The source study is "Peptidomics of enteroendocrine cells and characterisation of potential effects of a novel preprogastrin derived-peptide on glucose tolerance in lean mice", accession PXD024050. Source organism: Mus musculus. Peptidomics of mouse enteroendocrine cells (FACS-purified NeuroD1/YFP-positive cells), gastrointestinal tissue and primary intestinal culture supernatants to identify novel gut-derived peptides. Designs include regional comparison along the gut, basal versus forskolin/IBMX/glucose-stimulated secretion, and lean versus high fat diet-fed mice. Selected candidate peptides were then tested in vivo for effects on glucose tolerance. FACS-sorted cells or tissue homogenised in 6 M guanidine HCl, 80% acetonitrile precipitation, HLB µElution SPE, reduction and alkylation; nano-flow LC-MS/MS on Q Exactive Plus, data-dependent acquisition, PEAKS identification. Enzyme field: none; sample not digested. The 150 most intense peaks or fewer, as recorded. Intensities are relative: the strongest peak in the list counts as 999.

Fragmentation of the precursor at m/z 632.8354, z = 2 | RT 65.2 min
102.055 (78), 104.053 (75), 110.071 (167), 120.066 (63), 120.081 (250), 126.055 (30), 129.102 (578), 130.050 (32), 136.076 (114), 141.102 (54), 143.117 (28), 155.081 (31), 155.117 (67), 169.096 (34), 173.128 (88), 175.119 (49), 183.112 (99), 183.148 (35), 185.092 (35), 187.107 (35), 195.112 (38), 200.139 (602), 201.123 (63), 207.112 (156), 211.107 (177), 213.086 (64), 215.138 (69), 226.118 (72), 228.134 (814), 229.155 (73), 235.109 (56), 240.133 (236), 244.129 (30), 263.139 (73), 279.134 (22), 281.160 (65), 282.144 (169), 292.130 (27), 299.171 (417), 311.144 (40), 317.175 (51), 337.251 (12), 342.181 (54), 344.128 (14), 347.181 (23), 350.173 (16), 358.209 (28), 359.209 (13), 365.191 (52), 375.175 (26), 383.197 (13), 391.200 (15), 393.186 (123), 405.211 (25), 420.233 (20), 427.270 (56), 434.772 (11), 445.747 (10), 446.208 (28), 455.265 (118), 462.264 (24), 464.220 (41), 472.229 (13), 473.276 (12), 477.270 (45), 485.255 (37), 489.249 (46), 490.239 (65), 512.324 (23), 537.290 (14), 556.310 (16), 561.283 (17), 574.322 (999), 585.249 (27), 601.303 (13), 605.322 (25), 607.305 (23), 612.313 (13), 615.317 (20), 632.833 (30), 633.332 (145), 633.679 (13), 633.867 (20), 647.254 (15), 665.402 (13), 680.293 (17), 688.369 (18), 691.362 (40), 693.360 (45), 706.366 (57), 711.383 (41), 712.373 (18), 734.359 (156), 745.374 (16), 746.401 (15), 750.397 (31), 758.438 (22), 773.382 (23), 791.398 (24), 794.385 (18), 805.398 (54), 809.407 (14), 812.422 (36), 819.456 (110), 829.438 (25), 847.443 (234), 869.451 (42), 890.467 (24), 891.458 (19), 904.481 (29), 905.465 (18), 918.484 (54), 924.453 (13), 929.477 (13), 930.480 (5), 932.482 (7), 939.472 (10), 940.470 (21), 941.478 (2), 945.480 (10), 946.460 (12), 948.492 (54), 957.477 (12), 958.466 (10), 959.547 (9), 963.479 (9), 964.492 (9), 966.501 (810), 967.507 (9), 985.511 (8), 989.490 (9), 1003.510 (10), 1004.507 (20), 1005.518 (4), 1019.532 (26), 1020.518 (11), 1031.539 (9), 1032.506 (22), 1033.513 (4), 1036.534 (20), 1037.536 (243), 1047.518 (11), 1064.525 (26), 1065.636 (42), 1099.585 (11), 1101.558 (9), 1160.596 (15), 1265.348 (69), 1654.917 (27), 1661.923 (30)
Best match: NLAPGTHPPFIT 50%; NLAPGTHPPFLT 50%
Leucine and isoleucine cannot be told apart here.
Observed mass: 1263.656 Da
Marked peaks, assuming the first: y1 at 120.066; y4 at 477.270; y5 at 574.322; y6 at 711.383; y7 at 812.422; y8 at 869.451; y9 at 966.501; y10 at 1037.536; b2 at 228.134; b3 at 299.171; y1-H2O at 102.055; y2-H2O at 215.138; y5-H2O at 556.310; y6-H2O at 693.360; y9-H2O at 948.492; y10-H2O at 1019.532; b2-NH3 at 211.107; b3-H2O at 281.160; b3-NH3 at 282.144; a2 at 200.139; precursor++ at 632.833; AP-CO internal at 141.102; PG internal at 155.081; AP internal at 169.096; PP internal at 195.112; APG internal at 226.118; PPF internal at 342.181; PFI internal at 358.209; PGTH internal at 393.186; PPFI internal at 455.265; PGTHP internal at 490.239; Imm-H at 110.071; Imm-F at 120.081; PFI internal isotope at 359.209; y9 isotope at 967.507